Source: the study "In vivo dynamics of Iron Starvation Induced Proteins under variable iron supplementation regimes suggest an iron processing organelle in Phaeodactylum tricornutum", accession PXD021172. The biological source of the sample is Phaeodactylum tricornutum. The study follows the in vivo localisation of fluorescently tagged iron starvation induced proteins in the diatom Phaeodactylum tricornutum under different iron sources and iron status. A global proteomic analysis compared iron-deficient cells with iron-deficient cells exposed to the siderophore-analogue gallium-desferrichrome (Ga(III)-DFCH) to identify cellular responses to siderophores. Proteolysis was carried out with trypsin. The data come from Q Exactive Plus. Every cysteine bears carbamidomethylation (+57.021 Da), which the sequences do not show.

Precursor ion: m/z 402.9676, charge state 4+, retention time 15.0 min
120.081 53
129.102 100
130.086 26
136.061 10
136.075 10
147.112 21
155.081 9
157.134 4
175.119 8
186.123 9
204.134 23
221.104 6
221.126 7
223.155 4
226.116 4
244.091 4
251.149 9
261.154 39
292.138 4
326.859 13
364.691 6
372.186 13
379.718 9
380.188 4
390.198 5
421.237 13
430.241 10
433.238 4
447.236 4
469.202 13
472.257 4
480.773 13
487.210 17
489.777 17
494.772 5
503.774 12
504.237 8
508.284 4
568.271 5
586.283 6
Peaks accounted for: 147.11 -> y(1) +K, 204.13 -> y(2) +G, 261.15 -> y(3) +G, 390.20 -> y(4) +E, 504.24 -> y(5) +N, 508.28 -> b(4), 379.72 -> b(6) 2+ +LH, 430.24 -> b(7) 2+ +T, 503.77 -> b(8) 2+ +F, 129.10 -> y(1)-H2O, 130.09 -> y(1)-NH3, 186.12 -> y(2)-H2O, 372.19 -> y(4)-H2O, 487.21 -> y(5)-NH3, 586.28 -> y(6)-NH3, 421.24 -> b(7)-H2O 2+, 494.77 -> b(8)-H2O 2+, 223.16 -> internal-HL-CO, 244.09 -> internal-NE, 251.15 -> internal-HL, 120.08 -> imm F
Top hit: IKEHLHTFVNEGGK (confidence 0.99)
Formula: C72H113N21O21
Mass error: -0.4 ppm
Explained intensity: 73%
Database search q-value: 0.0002
Order not fixed by the main ion series: I1-H4, L5-H6